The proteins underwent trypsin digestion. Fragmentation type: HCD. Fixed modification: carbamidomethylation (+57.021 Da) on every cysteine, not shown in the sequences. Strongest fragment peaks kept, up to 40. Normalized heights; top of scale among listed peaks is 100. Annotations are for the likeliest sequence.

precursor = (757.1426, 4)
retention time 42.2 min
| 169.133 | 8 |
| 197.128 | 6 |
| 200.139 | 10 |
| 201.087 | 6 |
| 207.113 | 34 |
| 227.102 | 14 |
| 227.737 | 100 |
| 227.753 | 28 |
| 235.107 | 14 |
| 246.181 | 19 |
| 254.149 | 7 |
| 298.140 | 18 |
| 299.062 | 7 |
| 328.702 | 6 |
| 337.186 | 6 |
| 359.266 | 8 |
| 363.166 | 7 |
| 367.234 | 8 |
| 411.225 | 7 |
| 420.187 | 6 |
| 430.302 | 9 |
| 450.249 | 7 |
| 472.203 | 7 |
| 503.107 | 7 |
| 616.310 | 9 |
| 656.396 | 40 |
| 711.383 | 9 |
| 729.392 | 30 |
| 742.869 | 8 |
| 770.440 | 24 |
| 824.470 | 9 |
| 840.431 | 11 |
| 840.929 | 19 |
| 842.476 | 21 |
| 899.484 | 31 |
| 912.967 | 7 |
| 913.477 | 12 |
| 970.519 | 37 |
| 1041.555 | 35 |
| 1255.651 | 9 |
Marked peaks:
656.396  y6
970.519  y9
1041.555  y10
207.113  a2
729.392  b7
770.440  y7
842.476  b8
246.181  y2
298.140  int. PEA
227.102  int. PE
235.107  b2
913.477  y18++ 13C
824.470  b8-H2O
616.310  b6
430.302  y4
1255.651  y12
711.383  b7-H2O
169.133  int. PV-CO
359.266  y3
367.234  int. GPVL
472.203  int. NIED
254.149  int. GPV
363.166  b3
411.225  int. PEAI
912.967  y18++
450.249  y8++
420.187  b4
328.702  y6++
197.128  int. PV
201.087  int. AE
Peptide call: SFQGPVLIGSSQGGVNIEDVAAENPEAIVK, probability 0.99
PTMs: none
Share of listed intensity explained: 66%
Backbone bonds with an ion: 16 of 29
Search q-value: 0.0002
Precursor neutral mass: 3024.541 Da
Order not fixed by the main ion series: S1-F2, P5-V6, G9-Q12, G13-E18, D19-V20, P25-E26, V29-K30